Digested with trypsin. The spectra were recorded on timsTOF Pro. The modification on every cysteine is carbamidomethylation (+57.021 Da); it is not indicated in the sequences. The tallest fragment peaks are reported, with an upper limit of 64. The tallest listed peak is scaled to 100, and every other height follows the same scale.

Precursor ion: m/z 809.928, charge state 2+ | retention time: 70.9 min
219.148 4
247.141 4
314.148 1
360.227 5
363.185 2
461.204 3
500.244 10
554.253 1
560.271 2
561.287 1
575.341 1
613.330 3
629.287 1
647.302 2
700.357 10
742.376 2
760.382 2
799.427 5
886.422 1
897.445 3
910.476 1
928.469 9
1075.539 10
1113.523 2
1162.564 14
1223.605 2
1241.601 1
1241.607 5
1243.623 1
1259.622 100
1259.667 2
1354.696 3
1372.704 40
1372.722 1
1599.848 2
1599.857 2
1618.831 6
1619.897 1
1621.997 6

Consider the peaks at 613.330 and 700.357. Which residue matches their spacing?
Difference 87.027, in line with serine (S) (residue mass 87.032).

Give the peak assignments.
363.19 y3; 500.24 y4; 613.33 y5; 700.36 y6; 799.43 y7; 928.47 y8; 1075.54 y9; 1162.56 y10; 1259.62 y11; 1372.70 y12; 247.14 b2; 360.23 b3; 1241.61 y11-H2O; 1354.70 y12-H2O; 219.15 a2; 1618.83 precursor; 461.20 PSFE internal; 560.27 PSFEV internal; 647.30 PSFEVS internal

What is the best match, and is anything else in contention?
* FVLPSFEVSIHSEK | very strong, 99%

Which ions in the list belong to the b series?
b2 and b3.

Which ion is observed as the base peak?
The peak at m/z 1259.622 is the ion y11, which here means the last 11 residues (PSFEVSIHSEK), charge 1+.

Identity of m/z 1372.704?
The ion y12 accounts for m/z 1372.704: the last 12 residues (LPSFEVSIHSEK), charge 1+.